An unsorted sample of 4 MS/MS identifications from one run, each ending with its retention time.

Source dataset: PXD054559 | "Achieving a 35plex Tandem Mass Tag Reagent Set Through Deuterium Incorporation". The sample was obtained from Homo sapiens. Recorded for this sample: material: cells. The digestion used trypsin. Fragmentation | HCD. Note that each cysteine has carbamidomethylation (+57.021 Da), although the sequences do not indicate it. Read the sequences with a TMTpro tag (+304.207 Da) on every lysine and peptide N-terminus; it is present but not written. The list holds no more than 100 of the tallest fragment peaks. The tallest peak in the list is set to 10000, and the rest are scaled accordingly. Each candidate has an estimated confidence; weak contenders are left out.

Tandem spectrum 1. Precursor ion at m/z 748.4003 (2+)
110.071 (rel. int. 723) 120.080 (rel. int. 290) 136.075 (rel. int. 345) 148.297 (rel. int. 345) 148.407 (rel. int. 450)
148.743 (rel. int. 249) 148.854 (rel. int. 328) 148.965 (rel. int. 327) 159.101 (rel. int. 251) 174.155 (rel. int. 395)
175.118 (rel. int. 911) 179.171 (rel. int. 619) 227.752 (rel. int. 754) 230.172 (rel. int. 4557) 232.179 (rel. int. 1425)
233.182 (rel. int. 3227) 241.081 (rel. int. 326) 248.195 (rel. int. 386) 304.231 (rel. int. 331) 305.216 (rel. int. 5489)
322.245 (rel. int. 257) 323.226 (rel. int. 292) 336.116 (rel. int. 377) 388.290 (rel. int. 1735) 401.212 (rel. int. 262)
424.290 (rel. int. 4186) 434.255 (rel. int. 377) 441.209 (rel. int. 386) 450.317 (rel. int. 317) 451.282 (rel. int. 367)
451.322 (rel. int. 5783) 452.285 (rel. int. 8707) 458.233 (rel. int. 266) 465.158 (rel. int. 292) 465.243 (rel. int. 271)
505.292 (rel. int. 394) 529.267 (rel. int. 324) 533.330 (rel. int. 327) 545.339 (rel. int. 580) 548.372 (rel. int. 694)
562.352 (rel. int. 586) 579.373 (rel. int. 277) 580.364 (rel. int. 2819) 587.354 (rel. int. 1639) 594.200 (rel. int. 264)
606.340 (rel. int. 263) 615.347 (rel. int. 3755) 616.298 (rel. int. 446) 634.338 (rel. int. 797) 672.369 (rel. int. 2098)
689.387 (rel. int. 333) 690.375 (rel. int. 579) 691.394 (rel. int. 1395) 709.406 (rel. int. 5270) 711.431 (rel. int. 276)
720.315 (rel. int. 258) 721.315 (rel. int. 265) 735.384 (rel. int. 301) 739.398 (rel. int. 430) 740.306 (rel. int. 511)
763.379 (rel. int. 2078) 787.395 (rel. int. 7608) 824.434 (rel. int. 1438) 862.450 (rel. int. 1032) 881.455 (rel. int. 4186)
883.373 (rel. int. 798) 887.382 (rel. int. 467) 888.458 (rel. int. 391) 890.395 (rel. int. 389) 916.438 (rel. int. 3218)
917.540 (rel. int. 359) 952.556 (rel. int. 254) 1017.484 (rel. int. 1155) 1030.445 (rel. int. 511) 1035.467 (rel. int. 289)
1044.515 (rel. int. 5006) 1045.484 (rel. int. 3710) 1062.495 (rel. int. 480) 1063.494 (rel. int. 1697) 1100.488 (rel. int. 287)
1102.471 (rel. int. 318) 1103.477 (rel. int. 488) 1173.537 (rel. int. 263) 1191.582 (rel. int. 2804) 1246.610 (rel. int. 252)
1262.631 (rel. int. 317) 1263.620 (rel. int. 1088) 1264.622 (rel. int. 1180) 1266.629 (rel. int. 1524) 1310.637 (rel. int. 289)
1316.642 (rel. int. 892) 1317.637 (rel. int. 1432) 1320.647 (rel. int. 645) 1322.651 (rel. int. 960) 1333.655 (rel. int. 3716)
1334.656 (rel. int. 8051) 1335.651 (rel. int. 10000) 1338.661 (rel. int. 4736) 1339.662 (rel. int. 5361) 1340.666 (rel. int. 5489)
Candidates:
* FYGDEEK, probability 99%
Annotated peaks: 451.322: y1 +K; 580.364: y2 +E; 709.406: y3 +E; 824.434: y4 +D; 881.455: y5 +G; 1044.515: y6 +Y; 452.285: b1 +F; 615.347: b2 +Y; 672.369: b3 +G; 787.395: b4 +D; 916.438: b5 +E; 1045.484: b6 +E; 562.352: y2-H2O; 691.394: y3-H2O; 424.290: a1; 587.354: a2; 1017.484: a6; 739.398: parent-H2O(2+); 120.080: immonium F; 136.075: immonium Y; 305.216: cleaved tag
Recorded at 31.9 min

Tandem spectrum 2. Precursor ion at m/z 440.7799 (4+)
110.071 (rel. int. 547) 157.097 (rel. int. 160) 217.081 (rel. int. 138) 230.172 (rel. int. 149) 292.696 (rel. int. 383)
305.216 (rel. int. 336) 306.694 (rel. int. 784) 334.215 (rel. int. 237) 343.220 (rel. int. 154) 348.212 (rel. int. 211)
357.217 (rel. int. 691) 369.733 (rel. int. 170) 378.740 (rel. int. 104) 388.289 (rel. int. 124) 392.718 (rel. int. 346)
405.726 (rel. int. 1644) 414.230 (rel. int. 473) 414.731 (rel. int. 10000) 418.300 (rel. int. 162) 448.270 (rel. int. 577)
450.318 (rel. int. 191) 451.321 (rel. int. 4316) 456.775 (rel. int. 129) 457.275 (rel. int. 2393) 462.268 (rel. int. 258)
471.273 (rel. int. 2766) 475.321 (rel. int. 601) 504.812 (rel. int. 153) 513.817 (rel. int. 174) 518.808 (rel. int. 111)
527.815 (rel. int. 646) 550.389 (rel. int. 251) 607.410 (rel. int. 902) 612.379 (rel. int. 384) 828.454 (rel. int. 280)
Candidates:
* LGHTDILVGVK, probability 99%
Annotated peaks: 451.321: y1 +K; 550.389: y2 +V; 607.410: y3 +G; 448.270: y10(3+); 418.300: b1 +L; 475.321: b2 +G; 612.379: b3 +H; 306.694: b3(2+); 357.217: b4(2+) +T; 828.454: b5 +D; 414.731: b5(2+); 471.273: b6(2+) +I; 527.815: b7(2+) +L; 348.212: b4-H2O(2+); 405.726: b5-H2O(2+); 462.268: b6-H2O(2+); 518.808: b7-H2O(2+); 157.097: int VG; 217.081: int TD; 110.071: immonium H; 305.216: cleaved tag
Recorded at 59.3 min

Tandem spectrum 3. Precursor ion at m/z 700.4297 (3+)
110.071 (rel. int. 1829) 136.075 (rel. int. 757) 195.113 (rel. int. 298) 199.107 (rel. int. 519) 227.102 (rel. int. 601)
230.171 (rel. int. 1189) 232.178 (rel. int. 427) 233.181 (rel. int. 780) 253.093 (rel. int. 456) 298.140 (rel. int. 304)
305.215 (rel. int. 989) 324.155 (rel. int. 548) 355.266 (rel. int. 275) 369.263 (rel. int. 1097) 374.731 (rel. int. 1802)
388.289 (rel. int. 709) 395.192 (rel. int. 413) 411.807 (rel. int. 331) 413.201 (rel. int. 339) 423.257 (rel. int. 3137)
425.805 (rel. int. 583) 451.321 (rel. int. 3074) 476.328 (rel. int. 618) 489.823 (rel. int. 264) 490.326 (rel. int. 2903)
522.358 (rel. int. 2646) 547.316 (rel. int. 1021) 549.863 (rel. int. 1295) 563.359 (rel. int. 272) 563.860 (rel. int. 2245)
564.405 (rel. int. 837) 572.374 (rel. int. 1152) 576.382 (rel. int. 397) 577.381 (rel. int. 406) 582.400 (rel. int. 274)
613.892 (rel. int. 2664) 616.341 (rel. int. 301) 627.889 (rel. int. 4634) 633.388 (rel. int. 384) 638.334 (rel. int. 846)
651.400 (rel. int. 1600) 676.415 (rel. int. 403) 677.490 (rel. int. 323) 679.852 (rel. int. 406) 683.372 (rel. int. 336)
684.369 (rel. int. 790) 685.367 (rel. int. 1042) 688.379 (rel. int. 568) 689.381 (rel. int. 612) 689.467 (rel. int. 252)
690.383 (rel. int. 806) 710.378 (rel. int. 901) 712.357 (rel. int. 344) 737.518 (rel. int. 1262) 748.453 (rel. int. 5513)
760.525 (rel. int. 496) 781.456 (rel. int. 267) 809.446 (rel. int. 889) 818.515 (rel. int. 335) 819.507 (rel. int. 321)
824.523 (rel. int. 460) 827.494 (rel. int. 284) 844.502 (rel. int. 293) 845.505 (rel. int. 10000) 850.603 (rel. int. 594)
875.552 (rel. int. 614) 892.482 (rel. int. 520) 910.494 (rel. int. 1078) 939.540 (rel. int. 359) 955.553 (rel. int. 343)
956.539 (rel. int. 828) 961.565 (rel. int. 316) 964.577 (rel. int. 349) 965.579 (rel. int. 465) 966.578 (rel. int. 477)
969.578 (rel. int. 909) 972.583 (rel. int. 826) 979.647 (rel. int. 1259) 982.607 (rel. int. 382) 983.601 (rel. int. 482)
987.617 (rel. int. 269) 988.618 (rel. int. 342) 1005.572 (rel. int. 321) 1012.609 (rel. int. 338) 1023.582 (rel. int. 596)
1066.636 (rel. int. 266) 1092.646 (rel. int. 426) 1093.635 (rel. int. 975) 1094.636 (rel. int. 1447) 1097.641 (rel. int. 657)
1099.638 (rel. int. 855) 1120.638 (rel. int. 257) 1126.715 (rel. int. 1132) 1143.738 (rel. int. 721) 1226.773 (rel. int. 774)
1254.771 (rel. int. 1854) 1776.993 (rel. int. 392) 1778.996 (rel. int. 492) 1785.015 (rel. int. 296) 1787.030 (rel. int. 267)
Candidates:
* KIEFQPPEAK, probability 99%
Annotated peaks: 451.321: y1 +K; 522.358: y2 +A; 651.400: y3 +E; 748.453: y4 +P; 374.731: y4(2+); 845.505: y5 +P; 423.257: y5(2+); 1120.638: y7 +FQ; 737.518: b1 +K; 369.263: b1(2+); 850.603: b2 +I; 425.805: b2(2+); 979.647: b3 +E; 490.326: b3(2+); 1126.715: b4 +F; 563.860: b4(2+); 1254.771: b5 +Q; 627.889: b5(2+); 676.415: b6(2+) +P; 633.388: y3-H2O; 827.494: y5-H2O; 955.553: y6-H2O; 956.539: y6-NH3; 616.341: y8-H2O(2+); 1226.773: a5; 195.113: int PP; 199.107: int PE-CO; 227.102: int PE; 298.140: int PEA; 324.155: int PPE; 395.192: int PPEA; 305.215: cleaved tag
Recorded at 52.0 min

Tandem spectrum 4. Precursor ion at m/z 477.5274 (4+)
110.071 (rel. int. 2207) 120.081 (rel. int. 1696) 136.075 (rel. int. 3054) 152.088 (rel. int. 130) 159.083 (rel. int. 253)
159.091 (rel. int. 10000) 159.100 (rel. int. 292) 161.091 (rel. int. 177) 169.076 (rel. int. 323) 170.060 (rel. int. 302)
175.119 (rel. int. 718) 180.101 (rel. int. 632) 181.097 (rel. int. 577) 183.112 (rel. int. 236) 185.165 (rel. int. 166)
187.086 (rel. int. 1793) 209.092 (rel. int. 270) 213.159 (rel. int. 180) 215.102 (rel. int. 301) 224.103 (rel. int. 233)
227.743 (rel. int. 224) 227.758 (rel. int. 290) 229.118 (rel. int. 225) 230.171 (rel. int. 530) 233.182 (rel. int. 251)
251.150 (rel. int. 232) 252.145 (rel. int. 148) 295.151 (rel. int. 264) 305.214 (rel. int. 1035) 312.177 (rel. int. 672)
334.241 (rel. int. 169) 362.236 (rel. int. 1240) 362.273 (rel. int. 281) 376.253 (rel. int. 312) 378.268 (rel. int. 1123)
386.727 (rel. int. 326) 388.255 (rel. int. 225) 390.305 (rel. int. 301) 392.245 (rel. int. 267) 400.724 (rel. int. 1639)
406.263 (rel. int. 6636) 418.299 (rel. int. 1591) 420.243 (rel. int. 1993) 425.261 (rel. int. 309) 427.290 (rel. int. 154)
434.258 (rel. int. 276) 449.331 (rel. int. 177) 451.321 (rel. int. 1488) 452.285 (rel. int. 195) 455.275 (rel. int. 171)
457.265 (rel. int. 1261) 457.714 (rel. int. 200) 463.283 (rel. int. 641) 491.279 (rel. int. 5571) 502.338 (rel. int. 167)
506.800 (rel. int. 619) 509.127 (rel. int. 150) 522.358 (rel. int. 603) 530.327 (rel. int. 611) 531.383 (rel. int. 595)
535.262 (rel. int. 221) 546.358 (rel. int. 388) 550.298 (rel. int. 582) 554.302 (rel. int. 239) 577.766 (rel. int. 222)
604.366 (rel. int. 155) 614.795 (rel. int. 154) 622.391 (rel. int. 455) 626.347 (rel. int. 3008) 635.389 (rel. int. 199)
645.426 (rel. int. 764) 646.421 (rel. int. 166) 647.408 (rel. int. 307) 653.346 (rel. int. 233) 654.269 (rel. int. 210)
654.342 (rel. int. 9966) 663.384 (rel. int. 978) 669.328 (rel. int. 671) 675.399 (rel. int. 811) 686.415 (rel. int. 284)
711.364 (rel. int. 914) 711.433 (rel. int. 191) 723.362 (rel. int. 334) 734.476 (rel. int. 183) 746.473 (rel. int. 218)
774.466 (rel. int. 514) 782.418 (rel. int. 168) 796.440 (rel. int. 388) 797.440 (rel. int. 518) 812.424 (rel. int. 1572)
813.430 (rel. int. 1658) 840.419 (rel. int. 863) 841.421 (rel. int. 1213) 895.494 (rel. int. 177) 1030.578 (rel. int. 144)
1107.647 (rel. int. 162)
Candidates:
* MNLHLVLIDELHR, probability 99%
Annotated peaks: 175.119: y1 +R; 312.177: y2 +H; 425.261: y3 +L; 554.302: y4 +E; 669.328: y5 +D; 782.418: y6 +I; 895.494: y7 +L; 1107.647: y9 +LV; 491.279: y12(3+) +NLH; 550.298: b2 +MN; 663.384: b3 +L; 400.724: b4(2+) +H; 457.265: b5(2+) +L; 506.800: b6(2+) +V; 295.151: y2-NH3; 635.389: a3; 110.071: immonium H; 305.214: cleaved tag
Recorded at 75.2 min